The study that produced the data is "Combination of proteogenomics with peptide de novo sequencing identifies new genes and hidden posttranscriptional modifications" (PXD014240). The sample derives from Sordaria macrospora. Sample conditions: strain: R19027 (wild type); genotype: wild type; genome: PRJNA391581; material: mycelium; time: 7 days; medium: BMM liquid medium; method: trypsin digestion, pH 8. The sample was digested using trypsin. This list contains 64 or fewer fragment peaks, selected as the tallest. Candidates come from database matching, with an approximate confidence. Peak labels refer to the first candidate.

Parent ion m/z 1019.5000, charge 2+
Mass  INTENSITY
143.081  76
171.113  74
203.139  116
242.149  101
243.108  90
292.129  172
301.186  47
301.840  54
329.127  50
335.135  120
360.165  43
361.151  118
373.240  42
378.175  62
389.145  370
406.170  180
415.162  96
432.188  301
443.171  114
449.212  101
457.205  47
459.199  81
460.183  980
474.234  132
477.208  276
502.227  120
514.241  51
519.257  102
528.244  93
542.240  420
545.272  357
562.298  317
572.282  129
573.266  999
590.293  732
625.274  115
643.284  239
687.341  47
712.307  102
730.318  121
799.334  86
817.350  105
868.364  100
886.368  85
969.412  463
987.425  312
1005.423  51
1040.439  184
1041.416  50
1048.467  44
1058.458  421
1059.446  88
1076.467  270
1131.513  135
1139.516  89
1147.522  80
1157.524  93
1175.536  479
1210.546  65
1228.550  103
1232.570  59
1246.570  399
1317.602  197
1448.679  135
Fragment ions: y2 = 203.139, int(AVA) = 242.149, b3 = 243.108, int(GYA) = 292.129, int(PAC(+57.02)) = 329.127, int(NGY) = 335.135, y4 = 373.240, a4 = 378.175, b4-NH3 = 389.145, b4 = 406.170, int(PAC(+57.02)N) = 443.171, a5 = 449.212, b5-H2O = 459.199, b5-NH3 = 460.183, b5 = 477.208, int(PAC(+57.02)NV) = 542.240, a6 = 562.298, b6-H2O = 572.282, b6-NH3 = 573.266, b6 = 590.293, int(PAC(+57.02)NVT) = 643.284, b7 = 687.341, b11 = 1131.513, b12 = 1232.570, y15 = 1448.679
Hits:
* ANGYAIPAC(+57.02)NVTSSSTAVAAL: 90%
Modified residues: carbamidomethylation on C9; Molecular formula: C86H140N24O31S; Precursor error: +0.9 ppm; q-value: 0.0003; From protein: Fructose-bisphosphate aldolase (SMACR_08213, A0A8S8ZDL3); Species: Sordaria macrospora; Precursor neutral mass: 2036.985 Da; Residues whose order the peaks leave open: A1-G3, A8-V11, S13-A17, V18-A19, A20-L21